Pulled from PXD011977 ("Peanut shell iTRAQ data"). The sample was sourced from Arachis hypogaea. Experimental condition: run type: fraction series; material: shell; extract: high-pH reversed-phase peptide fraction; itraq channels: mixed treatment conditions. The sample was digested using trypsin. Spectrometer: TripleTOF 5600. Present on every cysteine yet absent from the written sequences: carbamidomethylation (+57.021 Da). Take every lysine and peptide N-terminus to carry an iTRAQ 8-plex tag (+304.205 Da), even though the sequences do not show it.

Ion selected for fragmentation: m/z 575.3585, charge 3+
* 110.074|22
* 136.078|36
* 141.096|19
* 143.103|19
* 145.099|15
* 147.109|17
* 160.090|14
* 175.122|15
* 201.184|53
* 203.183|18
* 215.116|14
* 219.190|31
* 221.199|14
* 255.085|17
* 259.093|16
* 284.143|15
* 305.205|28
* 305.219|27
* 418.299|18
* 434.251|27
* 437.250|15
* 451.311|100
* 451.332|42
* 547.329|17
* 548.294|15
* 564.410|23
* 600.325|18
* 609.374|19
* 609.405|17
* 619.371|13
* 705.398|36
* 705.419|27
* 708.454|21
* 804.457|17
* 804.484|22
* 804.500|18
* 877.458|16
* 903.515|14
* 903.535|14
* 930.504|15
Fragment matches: 451.311 (y1); 609.374 (y3); 705.398 (b4); 708.454 (y4); 804.484 (b5); 804.500 (y5-NH3); 903.535 (b6)
Best candidate: GTLEVVLVSAK (prob. 0.99)
Modifications: only the fixed ones; Formula: C64[13C]14H138N18[15N]2O22; Monoisotopic mass: 1723.0705 Da; Mass error: -9.7 ppm; Share of listed intensity explained: 25%; Bond coverage: 6 of 10; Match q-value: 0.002; From protein: C2 domain-containing protein (Ahy_A02g009407, A0A445EH56); Position in protein: 4-14